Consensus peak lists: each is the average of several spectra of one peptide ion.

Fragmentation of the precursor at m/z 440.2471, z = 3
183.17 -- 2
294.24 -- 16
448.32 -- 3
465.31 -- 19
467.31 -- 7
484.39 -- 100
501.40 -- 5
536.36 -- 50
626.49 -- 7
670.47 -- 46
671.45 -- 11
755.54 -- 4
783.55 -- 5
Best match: RIVDWLAGNFK [99%]
Monoisotopic mass: 1317.7194 Da
Cleavages seen: 5 of 10
Labelled peaks:
m/z 294.24: y2
m/z 448.32: y4-NH3
m/z 465.31: y4
m/z 484.39: b4
m/z 536.36: y5
m/z 670.47: b5
m/z 671.45: b5 isotope
m/z 755.54: a6
m/z 783.55: b6

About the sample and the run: Sample species: Zea mays. Frag. method: HCD. Fragment m/z values are accurate only to about 0.5.